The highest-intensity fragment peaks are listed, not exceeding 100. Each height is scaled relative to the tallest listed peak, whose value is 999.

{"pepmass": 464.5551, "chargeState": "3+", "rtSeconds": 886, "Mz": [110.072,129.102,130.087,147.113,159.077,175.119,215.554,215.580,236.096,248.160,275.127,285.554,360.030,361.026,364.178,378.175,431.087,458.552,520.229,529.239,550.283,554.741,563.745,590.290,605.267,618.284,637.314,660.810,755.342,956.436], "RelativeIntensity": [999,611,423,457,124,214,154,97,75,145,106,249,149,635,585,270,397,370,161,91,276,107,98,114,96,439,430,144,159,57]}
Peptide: ASSRSEHSGGTSTK - 99%
Formula: C53H90N20O24; Calculated mass: 1390.6437 Da; Error: -0.2 ppm; Cleavages seen: 8 of 13; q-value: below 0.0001; Protein: Protein kinase C binding protein 1 (Zmynd8, Q80Y82); Position in protein: 1225-1238; Protein's organism: Mus musculus
Peak assignments: 147.113 y1 +K | 248.160 y2 +T | 550.283 y6 | 637.314 y7 +S | 660.810 y13++ | 159.077 b2 +AS | 618.284 b6 | 755.342 b7 +H | 378.175 b7++ | 529.239 b11++ | 129.102 y1-H2O | 130.087 y1-NH3 | 520.229 b11-H2O++ | 563.745 b12-H2O++ | 590.290 a6 | 458.552 precursor-H2O+++ | 110.072 imm. H

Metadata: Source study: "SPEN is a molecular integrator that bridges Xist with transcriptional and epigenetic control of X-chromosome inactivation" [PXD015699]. The material is from Mus musculus. Sample details: material: nuclear extract; extract: GFP-trap immunoprecipitate. Peptides were produced with trypsin as the protease. Note that the data were acquired on Q Exactive HF-X with HCD fragmentation.